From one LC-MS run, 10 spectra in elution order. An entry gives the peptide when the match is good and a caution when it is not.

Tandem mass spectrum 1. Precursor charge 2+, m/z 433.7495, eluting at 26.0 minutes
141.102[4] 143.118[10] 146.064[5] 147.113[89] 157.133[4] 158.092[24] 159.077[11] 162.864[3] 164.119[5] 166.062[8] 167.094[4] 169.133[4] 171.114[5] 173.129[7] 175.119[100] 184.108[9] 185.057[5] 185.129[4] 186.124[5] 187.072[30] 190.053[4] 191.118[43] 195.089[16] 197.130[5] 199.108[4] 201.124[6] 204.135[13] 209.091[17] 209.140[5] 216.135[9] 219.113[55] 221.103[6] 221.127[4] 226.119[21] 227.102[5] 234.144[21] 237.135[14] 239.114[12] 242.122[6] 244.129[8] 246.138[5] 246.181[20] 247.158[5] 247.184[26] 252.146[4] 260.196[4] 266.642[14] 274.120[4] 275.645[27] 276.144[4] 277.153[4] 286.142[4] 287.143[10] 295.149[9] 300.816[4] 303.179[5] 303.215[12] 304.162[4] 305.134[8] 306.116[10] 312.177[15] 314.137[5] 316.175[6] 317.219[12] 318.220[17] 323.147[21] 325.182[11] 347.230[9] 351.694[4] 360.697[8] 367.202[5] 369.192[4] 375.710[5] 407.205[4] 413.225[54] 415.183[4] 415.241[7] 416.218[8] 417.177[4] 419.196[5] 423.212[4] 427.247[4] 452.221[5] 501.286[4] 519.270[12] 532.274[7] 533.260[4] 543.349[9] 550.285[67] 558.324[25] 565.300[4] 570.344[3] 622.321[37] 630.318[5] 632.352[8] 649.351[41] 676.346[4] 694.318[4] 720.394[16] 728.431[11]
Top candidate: HGQPVLSK selected as M+1
Reliability: 98%
PTMs: none; Formula: C38H64N12O11; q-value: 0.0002; Protein's organism: Rattus norvegicus
Matched peaks: 147.11 [y(1)] | 167.09 [a(2)] | 195.09 [b(2)] | 216.14 [y(2)-H2O] | 234.14 [y(2)] | 295.15 [a(3)] | 305.13 [b(3)-H2O] | 306.12 [b(3)-NH3] | 323.15 [b(3)] | 347.23 [y(3)] | 519.27 [b(5)] | 543.35 [y(5)] | 632.35 [b(6)] | 728.43 [y(7)]

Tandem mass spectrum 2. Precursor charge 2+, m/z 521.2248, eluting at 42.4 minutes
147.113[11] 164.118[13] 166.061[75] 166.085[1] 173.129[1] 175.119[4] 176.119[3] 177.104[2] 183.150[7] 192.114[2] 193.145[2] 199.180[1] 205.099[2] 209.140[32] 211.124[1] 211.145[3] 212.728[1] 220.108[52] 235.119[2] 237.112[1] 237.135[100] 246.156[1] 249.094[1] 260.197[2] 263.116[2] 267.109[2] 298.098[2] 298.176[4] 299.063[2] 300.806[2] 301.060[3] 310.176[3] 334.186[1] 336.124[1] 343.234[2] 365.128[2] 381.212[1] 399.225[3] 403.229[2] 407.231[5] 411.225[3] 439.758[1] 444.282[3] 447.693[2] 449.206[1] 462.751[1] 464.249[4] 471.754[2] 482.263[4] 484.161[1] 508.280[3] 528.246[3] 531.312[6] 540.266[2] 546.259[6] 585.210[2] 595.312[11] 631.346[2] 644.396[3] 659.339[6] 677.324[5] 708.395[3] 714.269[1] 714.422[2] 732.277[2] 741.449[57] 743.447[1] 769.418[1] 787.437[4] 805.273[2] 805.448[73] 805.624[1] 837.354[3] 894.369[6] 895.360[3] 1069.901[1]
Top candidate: FGC[Carbamidomethyl]HETYK
Reliability: 90%
PTMs: carbamidomethylation on C3; Formula: C46H64N12O14S; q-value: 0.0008; Protein's organism: Rattus norvegicus
Matched peaks: 147.11 [y(1)] | 177.10 [a(2)] | 205.10 [b(2)] | 310.18 [y(2)] | 365.13 [b(3)] | 411.23 [y(3)] | 447.69 [y(7)++] | 540.27 [y(4)] | 677.32 [y(5)] | 714.27 [b(6)-H2O] | 732.28 [b(6)] | 837.35 [y(6)] | 894.37 [y(7)]

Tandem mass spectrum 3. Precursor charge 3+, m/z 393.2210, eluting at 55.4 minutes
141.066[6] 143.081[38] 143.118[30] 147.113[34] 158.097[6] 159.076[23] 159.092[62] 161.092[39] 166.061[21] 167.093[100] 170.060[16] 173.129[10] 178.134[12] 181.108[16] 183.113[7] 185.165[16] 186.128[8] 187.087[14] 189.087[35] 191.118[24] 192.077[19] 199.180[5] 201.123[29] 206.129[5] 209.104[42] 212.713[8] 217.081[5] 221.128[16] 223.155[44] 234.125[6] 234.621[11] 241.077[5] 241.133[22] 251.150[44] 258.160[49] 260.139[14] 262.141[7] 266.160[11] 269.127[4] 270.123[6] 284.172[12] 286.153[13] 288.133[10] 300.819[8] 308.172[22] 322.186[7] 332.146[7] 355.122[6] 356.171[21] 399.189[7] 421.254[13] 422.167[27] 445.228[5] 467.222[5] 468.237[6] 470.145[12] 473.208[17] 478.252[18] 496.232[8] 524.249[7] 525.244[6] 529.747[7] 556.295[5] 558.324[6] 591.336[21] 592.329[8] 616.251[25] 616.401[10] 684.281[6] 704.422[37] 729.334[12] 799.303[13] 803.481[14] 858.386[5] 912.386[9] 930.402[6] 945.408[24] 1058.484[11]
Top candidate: STWVILH[Carbamidomethyl]HK
Reliability: 75%
Matched peaks: 147.11 [y(1)] | 159.09 [immonium W] | 161.09 [a(2)] | 189.09 [b(2)] | 266.16 [y(2)-H2O] | 284.17 [y(2)] | 421.25 [int. ILH[Carbamidomethyl]] | 445.23 [int. LH[Carbamidomethyl]H] | 478.25 [y(3)] | 591.34 [y(4)] | 704.42 [y(5)] | 803.48 [y(6)]

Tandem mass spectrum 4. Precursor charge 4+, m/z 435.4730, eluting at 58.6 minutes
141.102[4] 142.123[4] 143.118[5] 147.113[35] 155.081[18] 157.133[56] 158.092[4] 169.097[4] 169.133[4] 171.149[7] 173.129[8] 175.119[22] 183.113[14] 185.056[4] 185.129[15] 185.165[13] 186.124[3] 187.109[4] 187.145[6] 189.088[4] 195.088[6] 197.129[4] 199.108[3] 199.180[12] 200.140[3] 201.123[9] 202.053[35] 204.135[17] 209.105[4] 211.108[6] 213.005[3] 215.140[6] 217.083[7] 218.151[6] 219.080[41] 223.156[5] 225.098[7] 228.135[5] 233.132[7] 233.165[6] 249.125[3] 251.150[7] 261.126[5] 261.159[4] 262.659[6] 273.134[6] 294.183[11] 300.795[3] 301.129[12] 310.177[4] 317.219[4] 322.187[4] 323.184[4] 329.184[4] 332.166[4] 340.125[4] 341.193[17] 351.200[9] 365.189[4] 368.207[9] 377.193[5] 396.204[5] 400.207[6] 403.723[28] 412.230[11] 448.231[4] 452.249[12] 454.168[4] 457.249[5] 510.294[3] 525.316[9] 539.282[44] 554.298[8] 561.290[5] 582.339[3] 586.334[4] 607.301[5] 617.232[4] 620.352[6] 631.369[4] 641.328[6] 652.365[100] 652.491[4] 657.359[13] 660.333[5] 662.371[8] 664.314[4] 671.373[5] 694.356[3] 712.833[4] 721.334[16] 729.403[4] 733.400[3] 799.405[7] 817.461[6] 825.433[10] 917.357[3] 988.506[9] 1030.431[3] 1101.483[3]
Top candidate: ALLNN[Deamidated]SHYYHLAHGK
Reliability: 80%
Close rivals: ALLN[Deamidated]NSHYYHLAHGK 10%
The site of the modification is ambiguous.
Protein's organism: Rattus norvegicus
Matched peaks for the first candidate: 147.11 [y(1)] | 157.13 [a(2)] | 185.13 [b(2)] | 186.12 [y(2)-H2O] | 187.11 [y(2)-NH3] | 204.14 [y(2)] | 322.19 [int. HLA] | 323.18 [y(3)-H2O] | 340.13 [int. N[Deamidated]SH] | 341.19 [y(3)] | 412.23 [y(4)] | 454.17 [int. NN[Deamidated]SH] | 525.32 [y(5)] | 662.37 [y(6)] | 721.33 [y(12)++] | 825.43 [y(7)] | 988.51 [y(8)]

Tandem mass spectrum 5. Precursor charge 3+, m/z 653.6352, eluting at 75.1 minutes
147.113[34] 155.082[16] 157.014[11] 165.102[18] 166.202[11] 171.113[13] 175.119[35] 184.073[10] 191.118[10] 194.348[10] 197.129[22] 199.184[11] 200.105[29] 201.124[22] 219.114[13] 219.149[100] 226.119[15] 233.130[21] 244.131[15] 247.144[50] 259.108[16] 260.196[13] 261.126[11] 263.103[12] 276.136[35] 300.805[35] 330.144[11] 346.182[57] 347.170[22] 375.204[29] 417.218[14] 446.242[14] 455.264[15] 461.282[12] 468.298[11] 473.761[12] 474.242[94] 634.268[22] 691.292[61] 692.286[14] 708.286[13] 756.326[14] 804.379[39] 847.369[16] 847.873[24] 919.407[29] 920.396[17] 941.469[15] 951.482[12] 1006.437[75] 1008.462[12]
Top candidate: VFQAFDDKSDLGC[Carbamidomethyl]GAGGGR selected as M+2
Reliability: 99%
PTMs: carbamidomethylation on C13; Formula: C82H125N25O29S; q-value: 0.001
Matched peaks: 171.11 [int. LG] | 175.12 [y(1)] | 191.12 [int. AF-CO] | 200.11 [int. QA] | 219.11 [int. AF] | 219.15 [a(2)] | 244.13 [int. DK] | 247.14 [b(2)] | 263.10 [int. FD] | 276.14 [int. FQ] | 346.18 [y(4)] | 347.17 [int. FQA] | 375.20 [b(3)] | 417.22 [y(5)] | 446.24 [b(4)] | 474.24 [y(6)] | 634.27 [y(7)] | 691.29 [y(8)] | 756.33 [y(15)++] | 804.38 [y(9)] | 847.37 [y(17)-NH3++] | 847.87 [y(17)-NH3++ isotope] | 919.41 [y(10)] | 920.40 [y(18)-H2O++] | 1006.44 [y(11)]

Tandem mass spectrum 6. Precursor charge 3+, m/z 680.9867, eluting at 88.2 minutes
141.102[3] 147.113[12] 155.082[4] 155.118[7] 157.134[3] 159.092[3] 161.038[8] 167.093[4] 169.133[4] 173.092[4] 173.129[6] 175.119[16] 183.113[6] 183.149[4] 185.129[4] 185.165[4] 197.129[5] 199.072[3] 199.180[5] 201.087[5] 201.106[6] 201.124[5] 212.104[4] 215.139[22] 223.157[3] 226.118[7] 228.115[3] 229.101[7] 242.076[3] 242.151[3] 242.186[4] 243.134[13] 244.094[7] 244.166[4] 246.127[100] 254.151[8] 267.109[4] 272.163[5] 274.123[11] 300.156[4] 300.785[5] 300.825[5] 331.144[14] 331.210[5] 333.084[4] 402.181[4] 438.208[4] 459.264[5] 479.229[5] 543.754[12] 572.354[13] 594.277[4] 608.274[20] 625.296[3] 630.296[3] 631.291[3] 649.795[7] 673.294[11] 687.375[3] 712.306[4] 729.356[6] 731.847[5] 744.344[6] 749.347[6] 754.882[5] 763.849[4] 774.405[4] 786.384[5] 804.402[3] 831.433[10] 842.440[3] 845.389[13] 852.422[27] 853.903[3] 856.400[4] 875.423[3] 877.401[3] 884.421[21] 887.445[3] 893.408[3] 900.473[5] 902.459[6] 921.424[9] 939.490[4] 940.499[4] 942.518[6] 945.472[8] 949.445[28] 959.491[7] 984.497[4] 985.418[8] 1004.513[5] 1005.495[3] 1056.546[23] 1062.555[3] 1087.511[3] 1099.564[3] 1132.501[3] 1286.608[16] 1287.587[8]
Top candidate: no confident match

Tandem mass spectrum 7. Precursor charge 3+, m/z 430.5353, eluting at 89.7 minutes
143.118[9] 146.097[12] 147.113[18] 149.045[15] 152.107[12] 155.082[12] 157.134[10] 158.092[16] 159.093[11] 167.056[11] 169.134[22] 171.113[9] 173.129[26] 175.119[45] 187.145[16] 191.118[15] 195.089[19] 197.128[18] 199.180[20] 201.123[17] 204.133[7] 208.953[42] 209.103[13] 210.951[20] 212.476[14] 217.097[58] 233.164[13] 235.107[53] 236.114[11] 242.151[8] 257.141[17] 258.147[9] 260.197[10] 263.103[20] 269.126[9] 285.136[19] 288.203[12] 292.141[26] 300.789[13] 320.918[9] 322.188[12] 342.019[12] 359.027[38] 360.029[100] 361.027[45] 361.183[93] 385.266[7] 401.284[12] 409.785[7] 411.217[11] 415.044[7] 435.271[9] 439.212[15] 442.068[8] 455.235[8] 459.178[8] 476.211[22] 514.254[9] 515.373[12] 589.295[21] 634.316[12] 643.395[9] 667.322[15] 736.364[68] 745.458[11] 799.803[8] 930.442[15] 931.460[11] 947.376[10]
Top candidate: FDPGHFLDE[Carbamidomethyl]R
Reliability: 75%
Matched peaks: 158.09 [y(1)-NH3] | 175.12 [y(1)] | 235.11 [a(2)] | 263.10 [b(2)] | 292.14 [int. PGH] | 361.18 [y(2)] | 439.21 [int. PGHF] | 476.21 [y(3)] | 514.25 [y(8)++] | 589.30 [y(4)] | 667.32 [int. PGHFLD] | 736.36 [y(5)] | 930.44 [y(7)]

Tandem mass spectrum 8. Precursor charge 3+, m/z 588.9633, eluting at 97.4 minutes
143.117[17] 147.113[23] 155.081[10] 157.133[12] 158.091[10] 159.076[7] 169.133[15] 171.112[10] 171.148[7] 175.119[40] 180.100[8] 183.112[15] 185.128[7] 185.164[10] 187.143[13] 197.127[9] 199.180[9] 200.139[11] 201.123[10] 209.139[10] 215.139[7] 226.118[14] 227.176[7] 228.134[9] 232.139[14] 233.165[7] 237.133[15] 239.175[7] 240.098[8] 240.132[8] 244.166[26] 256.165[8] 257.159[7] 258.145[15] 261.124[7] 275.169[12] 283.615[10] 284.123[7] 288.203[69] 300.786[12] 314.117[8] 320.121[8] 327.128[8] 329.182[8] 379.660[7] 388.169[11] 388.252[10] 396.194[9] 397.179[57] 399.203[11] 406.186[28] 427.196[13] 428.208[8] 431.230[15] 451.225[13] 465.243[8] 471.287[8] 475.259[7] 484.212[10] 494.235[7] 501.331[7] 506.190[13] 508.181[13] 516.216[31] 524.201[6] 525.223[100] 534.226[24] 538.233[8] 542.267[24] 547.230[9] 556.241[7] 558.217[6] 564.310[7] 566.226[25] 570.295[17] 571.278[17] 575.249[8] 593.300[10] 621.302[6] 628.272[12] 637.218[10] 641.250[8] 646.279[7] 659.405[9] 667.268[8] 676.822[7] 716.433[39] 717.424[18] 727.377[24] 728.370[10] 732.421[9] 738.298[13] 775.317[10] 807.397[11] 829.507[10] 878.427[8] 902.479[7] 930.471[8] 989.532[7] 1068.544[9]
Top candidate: QVAEM[Oxidation]AEC[Carbamidomethyl]IGSALIQK selected as M+1
Reliability: 90%
PTMs: oxidation on M5 and carbamidomethylation on C8; Formula: C73H126N20O26S2; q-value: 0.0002; Protein's organism: Rattus norvegicus
Matched peaks: 147.11 [y(1)] | 200.14 [a(2)] | 228.13 [b(2)] | 257.16 [y(2)-H2O] | 258.15 [y(2)-NH3] | 275.17 [y(2)] | 388.25 [y(3)] | 428.21 [b(4)] | 501.33 [y(4)] | 558.22 [b(5)-NH3] | 575.25 [b(5)] | 628.27 [b(6)-H2O] | 646.28 [b(6)] | 659.41 [y(6)] | 716.43 [y(7)] | 775.32 [b(7)] | 829.51 [y(8)] | 989.53 [y(9)]

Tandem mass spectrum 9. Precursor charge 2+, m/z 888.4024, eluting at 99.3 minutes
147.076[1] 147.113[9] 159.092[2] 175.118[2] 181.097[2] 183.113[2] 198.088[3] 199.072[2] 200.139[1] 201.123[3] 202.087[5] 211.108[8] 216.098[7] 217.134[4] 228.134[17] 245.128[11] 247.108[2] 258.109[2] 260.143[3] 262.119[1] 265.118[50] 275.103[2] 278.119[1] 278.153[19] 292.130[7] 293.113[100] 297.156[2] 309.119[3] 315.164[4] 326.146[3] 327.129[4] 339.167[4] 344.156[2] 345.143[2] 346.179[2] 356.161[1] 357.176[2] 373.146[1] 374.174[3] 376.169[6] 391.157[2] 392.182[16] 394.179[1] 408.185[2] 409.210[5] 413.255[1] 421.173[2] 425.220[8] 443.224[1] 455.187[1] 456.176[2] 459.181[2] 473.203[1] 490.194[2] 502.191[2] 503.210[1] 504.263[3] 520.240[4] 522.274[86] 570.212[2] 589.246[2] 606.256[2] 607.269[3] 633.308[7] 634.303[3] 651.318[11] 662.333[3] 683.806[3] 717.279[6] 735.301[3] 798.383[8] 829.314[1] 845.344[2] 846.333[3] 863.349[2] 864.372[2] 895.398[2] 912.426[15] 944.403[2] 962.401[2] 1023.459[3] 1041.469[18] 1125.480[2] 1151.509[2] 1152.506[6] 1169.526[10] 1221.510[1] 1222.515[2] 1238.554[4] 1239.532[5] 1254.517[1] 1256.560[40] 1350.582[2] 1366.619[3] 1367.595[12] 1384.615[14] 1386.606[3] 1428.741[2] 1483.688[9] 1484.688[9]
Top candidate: YQ[Deamidated]VQSQENFEPFMK
Reliability: 98%
PTMs: deamidation on Q2; Formula: C80H114N18O26S; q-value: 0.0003; Protein's organism: Rattus norvegicus
Matched peaks: 147.11 [y(1)] | 198.09 [int. QS-H2O] | 200.14 [int. VQ-CO] | 216.10 [int. QS] | 217.13 [int. PF-CO] | 228.13 [int. VQ] | 245.13 [int. PF] | 258.11 [int. QE] | 260.14 [y(2)-H2O] | 262.12 [int. NF] | 265.12 [a(2)] | 275.10 [b(2)-H2O] | 278.15 [y(2)] | 293.11 [b(2)] | 297.16 [int. VQS-H2O] | 315.16 [int. VQS] | 326.15 [int. QSQ-H2O] | 344.16 [int. QSQ] | 357.18 [int. Q[Deamidated]VQ] | 374.17 [b(3)-H2O] | 376.17 [int. PFM] | 392.18 [b(3)] | 425.22 [y(3)] | 443.22 [int. VQSQ] | 459.18 [int. SQEN] | 503.21 [b(4)-NH3] | 504.26 [y(4)-H2O] | 520.24 [b(4)] | 522.27 [y(4)] | 607.27 [b(5)] | 633.31 [y(5)-H2O] | 651.32 [y(5)] | 683.81 [y(11)-H2O++] | 798.38 [y(6)] | 864.37 [b(7)] | 895.40 [y(7)-NH3] | 912.43 [y(7)] | 1023.46 [y(8)-H2O] | 1041.47 [y(8)] | 1125.48 [b(9)] | 1151.51 [y(9)-H2O] | 1152.51 [y(9)-NH3] | 1169.53 [y(9)] | 1238.55 [y(10)-H2O] | 1239.53 [y(10)-NH3] | 1254.52 [b(10)] | 1256.56 [y(10)] | 1366.62 [y(11)-H2O] | 1367.60 [y(11)-NH3] | 1384.62 [y(11)] | 1483.69 [y(12)] | 1484.69 [y(12) isotope]

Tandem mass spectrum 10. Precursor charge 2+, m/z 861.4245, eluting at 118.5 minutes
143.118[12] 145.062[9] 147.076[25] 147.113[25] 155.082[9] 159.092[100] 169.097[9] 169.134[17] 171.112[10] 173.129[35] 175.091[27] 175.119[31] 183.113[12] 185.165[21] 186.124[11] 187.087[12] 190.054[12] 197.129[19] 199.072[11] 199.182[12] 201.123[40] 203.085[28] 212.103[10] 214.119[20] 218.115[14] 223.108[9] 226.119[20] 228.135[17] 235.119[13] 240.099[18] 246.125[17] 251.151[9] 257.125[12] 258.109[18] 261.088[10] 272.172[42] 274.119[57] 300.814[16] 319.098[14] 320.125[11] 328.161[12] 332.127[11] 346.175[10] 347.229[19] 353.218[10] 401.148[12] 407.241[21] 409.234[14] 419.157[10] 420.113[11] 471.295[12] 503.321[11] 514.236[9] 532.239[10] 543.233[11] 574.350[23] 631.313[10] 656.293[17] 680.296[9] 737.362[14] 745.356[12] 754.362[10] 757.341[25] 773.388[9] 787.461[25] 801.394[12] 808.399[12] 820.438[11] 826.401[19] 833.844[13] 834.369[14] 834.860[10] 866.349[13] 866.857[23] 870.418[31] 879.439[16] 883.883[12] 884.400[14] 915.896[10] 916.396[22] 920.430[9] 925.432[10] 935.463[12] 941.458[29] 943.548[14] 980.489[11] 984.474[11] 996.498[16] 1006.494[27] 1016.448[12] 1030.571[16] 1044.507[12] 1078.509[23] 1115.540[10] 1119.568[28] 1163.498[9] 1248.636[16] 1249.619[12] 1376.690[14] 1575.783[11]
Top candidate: HPPELFVDALEQQAQ
Reliability: 90%
PTMs: none; Formula: C77H116N20O25; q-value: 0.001; Protein's organism: Rattus norvegicus
Matched peaks: 147.08 [y(1)] | 218.12 [y(2)] | 235.12 [b(2)] | 328.16 [y(3)-H2O] | 346.18 [y(3)] | 820.44 [b(7)] | 884.40 [y(8)-H2O] | 935.46 [b(8)] | 984.47 [y(9)-NH3] | 1006.49 [b(9)] | 1119.57 [b(10)] | 1248.64 [b(11)] | 1376.69 [b(12)] | 1575.78 [b(14)]

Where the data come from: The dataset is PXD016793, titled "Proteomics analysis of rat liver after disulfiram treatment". The biological source of the sample is Rattus norvegicus. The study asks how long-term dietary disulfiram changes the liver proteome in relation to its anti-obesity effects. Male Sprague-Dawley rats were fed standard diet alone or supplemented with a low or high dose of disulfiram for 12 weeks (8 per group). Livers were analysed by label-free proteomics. The sample was digested using trypsin. Run on Q Exactive, fragmented with HCD.